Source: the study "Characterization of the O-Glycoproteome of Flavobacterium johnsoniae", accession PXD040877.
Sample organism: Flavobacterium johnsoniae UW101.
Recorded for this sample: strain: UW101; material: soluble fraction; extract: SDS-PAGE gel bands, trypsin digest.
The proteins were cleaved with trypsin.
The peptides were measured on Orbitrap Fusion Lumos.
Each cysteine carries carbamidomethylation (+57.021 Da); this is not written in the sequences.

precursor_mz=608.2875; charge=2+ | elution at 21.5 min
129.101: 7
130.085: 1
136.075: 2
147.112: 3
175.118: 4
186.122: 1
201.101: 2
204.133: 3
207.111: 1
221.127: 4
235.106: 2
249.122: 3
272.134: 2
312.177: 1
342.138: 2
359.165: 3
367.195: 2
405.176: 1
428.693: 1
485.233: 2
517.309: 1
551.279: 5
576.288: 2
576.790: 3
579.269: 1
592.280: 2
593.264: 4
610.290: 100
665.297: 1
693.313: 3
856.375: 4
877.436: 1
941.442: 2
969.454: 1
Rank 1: M[Oxidation]KEM[Oxidation]IPSYGK, probability 0.90
Calculated mass: 1214.5675 Da
Precursor mass error: -5.8 ppm
Bond coverage: 5 of 9
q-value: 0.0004
Observed mass: 1214.560 Da
What each peak is: 147.112 y1, 204.133 y2, 367.195 y3, 551.279 y5, 405.176 b3, 665.297 b5, 129.101 y1-H2O, 130.085 y1-NH3, 186.122 y2-H2O, 576.288 precursor-CH4SO++, 136.075 immonium Y